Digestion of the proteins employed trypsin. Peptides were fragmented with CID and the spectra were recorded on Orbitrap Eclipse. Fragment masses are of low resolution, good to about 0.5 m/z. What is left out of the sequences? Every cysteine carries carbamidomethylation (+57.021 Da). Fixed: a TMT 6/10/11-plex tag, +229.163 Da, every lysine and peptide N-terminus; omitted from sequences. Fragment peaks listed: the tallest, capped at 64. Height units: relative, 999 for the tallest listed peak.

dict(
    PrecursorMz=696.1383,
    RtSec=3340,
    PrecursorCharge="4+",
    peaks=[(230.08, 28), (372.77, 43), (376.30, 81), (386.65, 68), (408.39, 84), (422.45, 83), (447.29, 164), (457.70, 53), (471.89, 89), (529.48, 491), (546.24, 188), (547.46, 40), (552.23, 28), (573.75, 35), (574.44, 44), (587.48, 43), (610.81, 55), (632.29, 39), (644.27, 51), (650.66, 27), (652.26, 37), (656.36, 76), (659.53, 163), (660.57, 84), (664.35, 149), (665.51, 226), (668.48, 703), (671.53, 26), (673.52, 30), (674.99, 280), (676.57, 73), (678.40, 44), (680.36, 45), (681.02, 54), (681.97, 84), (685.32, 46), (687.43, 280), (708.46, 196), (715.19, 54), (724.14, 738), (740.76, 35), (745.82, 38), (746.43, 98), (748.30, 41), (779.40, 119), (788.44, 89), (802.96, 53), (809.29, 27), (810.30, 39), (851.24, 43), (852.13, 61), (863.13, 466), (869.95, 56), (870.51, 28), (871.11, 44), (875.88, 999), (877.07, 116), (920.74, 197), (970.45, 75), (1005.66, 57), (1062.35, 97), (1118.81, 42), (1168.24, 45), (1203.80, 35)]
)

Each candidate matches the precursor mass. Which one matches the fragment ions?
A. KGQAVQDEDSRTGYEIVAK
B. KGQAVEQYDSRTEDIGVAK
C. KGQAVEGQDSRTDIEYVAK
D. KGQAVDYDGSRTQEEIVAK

Option: D; peptide: KGQAVDYDGSRTQEEIVAK.

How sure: very high
Peak identities: 376.30 = y1, 422.45 = b4(2+), 447.29 = y2, 471.89 = b5(2+), 529.48 = b6(2+), 546.24 = y3 or b11(3+), 587.48 = b1, 610.81 = b7(2+), 659.53 = y4, 660.57 = y4 13C, 665.51 = b14(3+), 668.48 = b8(2+), 708.46 = b15(3+), 724.14 = y11(2+), 746.43 = b16(3+), 779.40 = b17(3+), 788.44 = y5, 863.13 = y13(2+), 920.74 = y14(2+), 1005.66 = y16(2+), 1062.35 = b15(2+), 1118.81 = b16(2+), 1168.24 = b17(2+)